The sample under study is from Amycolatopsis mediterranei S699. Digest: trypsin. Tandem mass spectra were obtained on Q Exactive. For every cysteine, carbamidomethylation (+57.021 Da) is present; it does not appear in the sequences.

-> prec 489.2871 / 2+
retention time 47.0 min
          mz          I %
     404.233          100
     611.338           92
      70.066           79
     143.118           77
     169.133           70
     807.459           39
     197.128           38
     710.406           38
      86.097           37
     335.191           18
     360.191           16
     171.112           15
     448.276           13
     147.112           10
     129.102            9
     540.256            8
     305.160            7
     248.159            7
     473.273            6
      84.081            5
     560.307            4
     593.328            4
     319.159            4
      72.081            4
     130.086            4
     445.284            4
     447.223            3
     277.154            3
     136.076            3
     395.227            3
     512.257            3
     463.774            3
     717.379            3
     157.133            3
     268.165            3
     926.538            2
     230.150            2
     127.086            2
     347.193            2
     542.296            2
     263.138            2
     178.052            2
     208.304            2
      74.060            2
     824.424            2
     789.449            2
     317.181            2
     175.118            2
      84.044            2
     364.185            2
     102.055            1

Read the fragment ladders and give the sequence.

Neutral mass 976.560 Da (precursor m/z 489.2871, 2+).

y-ion ladder, read starting at the C-terminus, from H2O plus a proton (19.018):
y1 147.112: +128.094 = K
y2 248.159: +101.047 = T
y3 335.191: +87.032 = S
y4 448.276: +113.085 = L/I
y5 611.338: +163.062 = Y
y6 710.406: +99.068 = V
y7 807.459: +97.053 = P
Delta mass, final y ion to intact peptide (MH+): 170.11 = possibly A + V, or G + L/I (order not shown)

The b ions, taken from the N-terminus, build up from a proton (1.007):
b2 171.112: +170.105 = possibly A + V, or G + L/I (order not shown)
b3 268.165: +97.053 = P

These singly charged ions give only part of the sequence: [170.105]PVYLSTK. Any L could be I.

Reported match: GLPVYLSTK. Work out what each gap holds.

170.105: GL, 170.106 by calculation
The peptide's calculated mass is 976.559 Da.

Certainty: 0.99
Marked peaks:
70.066 → P immonium
72.081 → V immonium
74.060 → T immonium
84.081 → K-NH3 immonium
86.097 → L/I immonium
129.102 → y1-H2O
130.086 → y1-NH3
136.076 → Y immonium
143.118 → a2
147.112 → y1
169.133 → internal-PV-CO
171.112 → b2
197.128 → internal-PV
230.150 → y2-H2O
248.159 → y2
263.138 → internal-VY
268.165 → b3
277.154 → internal-YL
317.181 → y3-H2O
335.191 → y3
347.193 → y6-NH3^2
360.191 → internal-PVY
364.185 → internal-YLS
395.227 → y7-H2O^2
404.233 → y7^2
448.276 → y4
473.273 → internal-LPVY
560.307 → internal-PVYLS
593.328 → y5-H2O
611.338 → y5
710.406 → y6
789.449 → y7-H2O
807.459 → y7